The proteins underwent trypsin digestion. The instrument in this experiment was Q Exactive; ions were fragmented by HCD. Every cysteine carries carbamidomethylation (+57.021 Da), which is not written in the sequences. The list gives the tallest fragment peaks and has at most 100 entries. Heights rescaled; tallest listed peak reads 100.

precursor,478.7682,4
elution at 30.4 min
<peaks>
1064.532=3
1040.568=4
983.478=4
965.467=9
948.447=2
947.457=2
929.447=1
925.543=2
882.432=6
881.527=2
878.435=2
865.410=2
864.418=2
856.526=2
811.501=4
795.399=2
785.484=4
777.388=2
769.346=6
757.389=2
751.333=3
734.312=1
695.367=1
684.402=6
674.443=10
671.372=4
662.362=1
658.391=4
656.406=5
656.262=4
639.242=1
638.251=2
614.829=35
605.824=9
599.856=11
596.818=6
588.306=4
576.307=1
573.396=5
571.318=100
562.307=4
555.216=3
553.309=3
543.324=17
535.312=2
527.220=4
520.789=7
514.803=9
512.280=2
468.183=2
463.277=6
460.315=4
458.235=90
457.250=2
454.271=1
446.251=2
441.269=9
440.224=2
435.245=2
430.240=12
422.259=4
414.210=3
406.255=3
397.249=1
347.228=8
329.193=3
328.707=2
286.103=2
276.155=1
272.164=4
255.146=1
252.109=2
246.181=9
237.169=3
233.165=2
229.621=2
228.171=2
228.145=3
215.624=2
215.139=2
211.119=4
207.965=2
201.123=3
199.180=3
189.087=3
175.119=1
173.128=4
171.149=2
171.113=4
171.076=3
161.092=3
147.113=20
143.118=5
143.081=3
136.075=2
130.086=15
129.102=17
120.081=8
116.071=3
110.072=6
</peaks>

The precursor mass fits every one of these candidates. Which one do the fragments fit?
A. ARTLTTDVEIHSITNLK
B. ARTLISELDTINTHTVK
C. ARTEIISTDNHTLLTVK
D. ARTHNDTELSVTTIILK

C - ARTEIISTDNHTLLTVK. Matched b and y ions stand at 9 for A, 8 for B, 21 for C and 4 for D.

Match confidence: high, 99%
Fragment assignments:
* 110.072 = immonium H
* 129.102 = y1-H2O
* 130.086 = y1-NH3
* 147.113 = y1
* 161.092 = int. ST-CO
* 171.076 = int. ST-H2O
* 173.128 = int. IS-CO
* 189.087 = int. ST
* 201.123 = int. IS
* 211.119 = b2-NH3
* 215.139 = int. TL
* 228.145 = b2
* 228.171 = y2-H2O
* 229.621 = b4++
* 246.181 = y2
* 252.109 = int. NH
* 329.193 = b3
* 347.228 = y3
* 397.249 = y7-H2O++
* 406.255 = y7++
* 430.240 = a4
* 440.224 = b4-H2O
* 454.271 = y8-H2O++
* 458.235 = b4
* 460.315 = y4
* 463.277 = y8++
* 468.183 = int. TDNH
* 512.280 = y9-NH3++
* 520.789 = y9++
* 543.324 = a5
* 553.309 = b5-H2O
* 562.307 = y15+++
* 571.318 = b5
* 573.396 = y5
* 605.824 = y11-H2O++
* 614.829 = y11++
* 656.406 = a6
* 662.362 = y12-H2O++
* 671.372 = y12++
* 674.443 = y6
* 684.402 = b6
* 811.501 = y7
* 925.543 = y8
* 1040.568 = y9